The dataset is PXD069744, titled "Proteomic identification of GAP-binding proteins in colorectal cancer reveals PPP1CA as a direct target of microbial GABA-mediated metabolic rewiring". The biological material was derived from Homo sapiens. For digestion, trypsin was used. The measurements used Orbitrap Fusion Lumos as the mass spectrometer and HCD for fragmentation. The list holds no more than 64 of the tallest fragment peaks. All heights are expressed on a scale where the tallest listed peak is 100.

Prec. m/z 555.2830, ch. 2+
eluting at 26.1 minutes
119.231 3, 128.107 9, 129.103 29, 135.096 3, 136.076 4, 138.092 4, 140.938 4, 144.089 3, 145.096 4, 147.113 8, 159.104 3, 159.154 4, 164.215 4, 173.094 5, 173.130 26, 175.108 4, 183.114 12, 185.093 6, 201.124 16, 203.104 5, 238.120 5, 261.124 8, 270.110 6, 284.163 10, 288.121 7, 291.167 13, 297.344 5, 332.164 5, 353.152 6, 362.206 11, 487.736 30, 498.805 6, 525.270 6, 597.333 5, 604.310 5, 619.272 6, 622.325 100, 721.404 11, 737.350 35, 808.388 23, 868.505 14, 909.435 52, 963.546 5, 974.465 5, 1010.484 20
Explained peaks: 147.113 (y1); 291.167 (y3); 362.206 (y4); 525.270 (y5); 622.325 (y6); 737.350 (y7); 808.388 (y8); 909.435 (y9); 1010.484 (y10); 201.124 (b2); 129.103 (y1-H2O); 604.310 (y6-H2O); 183.114 (b2-H2O); 284.163 (b3-H2O); 173.130 (a2); 145.096 (int(TA-CO)); 173.094 (int(TA)); 175.108 (int(TT-CO)); 185.093 (int(TT-H2O)); 203.104 (int(TT)); 261.124 (int(PY)); 270.110 (int(TAD-H2O)); 288.121 (int(TAD)); 332.164 (int(PYA)); 136.076 (imm. Y)
Peptide call: VTTADPYASGK
Match confidence: almost certain
Modified residues: none
Molecular formula: C48H76N12O18
Bond coverage: 9 of 10
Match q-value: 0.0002
Source protein: Large ribosomal subunit protein bL19m (MRPL19, P49406)
Organism: Homo sapiens